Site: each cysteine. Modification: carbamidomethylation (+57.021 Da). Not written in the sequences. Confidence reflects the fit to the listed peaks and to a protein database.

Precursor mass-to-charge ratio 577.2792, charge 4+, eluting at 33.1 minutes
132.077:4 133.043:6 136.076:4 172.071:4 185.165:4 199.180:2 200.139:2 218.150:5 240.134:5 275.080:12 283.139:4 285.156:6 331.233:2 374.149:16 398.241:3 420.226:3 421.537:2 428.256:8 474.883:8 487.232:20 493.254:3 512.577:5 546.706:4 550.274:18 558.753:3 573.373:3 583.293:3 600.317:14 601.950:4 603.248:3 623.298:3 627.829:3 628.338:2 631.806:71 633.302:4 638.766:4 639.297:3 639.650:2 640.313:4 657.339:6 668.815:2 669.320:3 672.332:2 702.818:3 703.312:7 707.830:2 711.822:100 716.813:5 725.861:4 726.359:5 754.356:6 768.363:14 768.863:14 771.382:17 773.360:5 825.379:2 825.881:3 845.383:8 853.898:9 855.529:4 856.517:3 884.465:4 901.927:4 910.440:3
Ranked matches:
1. NCVLLGNICYNCGRSGHIAK (prob. 99%)
Molecular formula: C95H156N32O29S3 | Calculated monoisotopic mass: 2305.0878 Da | Error: -0.1 ppm | Order not fixed by the main ion series: N1-C2, C12-H17, A19-K20
Annotation:
ion	m/z
y(12) 2+	711.822
y(11) 2+	631.806
b(4)	487.232
y(10) 2+	550.274
b(7)	771.382
b(3)	374.149
b(5)	600.317
y(13) 2+ isotope	768.863
y(13) 2+	768.363
b(2)	275.080
y(15) 2+	853.898
y(12) 3+	474.883
y(15)-NH3 2+	845.383
y(12)-NH3 2+	703.312
imm C(cam)	133.043
internal-LGN	285.156
b(7)-NH3	754.356
b(6)	657.339
y(13) 3+	512.577
y(2)	218.150
b(8)	884.465
y(16)-NH3 2+	901.927
b(6)-NH3	640.313
internal-GN	172.071
imm Y	136.076
y(11)-NH3 2+	623.298
y(16) 2+	910.440
y(12)-H2O 2+	702.818
y(14) 2+ isotope	825.881
y(9) 2+	493.254
internal-LLGN	398.241
b(5)-NH3	583.293
y(2)-H2O	200.139
y(14) 2+	825.379
y(11) 3+	421.537
y(3)	331.233

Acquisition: Sample details: run type: standard. Fragmentation | HCD. Origin: chemical peptide synthesis.